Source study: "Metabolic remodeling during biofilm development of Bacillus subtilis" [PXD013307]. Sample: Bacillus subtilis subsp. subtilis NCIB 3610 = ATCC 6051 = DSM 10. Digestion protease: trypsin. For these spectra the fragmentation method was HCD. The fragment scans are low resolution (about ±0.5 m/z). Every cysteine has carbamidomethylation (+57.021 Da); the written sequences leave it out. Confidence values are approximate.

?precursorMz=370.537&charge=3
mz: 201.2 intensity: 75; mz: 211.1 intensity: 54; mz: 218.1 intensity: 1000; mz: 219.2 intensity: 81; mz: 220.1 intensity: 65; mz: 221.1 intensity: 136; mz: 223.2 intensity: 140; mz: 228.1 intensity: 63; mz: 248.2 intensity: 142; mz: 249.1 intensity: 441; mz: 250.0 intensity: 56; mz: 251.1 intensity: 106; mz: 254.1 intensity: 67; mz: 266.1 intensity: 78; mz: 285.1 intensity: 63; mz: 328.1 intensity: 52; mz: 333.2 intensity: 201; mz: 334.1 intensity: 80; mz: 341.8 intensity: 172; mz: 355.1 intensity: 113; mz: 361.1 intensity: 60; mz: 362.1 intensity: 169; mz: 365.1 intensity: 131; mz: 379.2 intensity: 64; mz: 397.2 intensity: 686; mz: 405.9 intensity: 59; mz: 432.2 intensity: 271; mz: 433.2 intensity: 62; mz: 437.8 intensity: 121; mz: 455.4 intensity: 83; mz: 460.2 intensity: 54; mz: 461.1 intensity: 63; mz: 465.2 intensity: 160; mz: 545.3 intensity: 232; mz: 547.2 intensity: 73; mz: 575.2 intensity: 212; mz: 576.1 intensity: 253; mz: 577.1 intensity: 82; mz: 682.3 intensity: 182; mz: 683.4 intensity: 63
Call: EAVQHIVDAK
Match probability: 99%
PTMs: none | Formula: C48H80N14O16 | Theoretical neutral mass: 1108.5877 Da | Intensity explained: 51% | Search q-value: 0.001 | Protein match: Uncharacterized ABC transporter extracellular-binding protein YurO (yurO, O32156) | Residues: 362-371 | Taxon: Bacillus subtilis | Precursor neutral mass: 1108.589 Da | Residues the ladder does not order: E1-A2, A9-K10
Marked peaks: 218.1 y2, 333.2 y3, 341.8 y6^2, 397.2 y7-H2O^2 or y7-NH3^2, 405.9 y7^2, 432.2 y4, 433.2 y4 isotope, 437.8 b8-H2O^2, 455.4 y8^2, 545.3 y5, 547.2 b5-H2O, 682.3 y6, 683.4 y6 isotope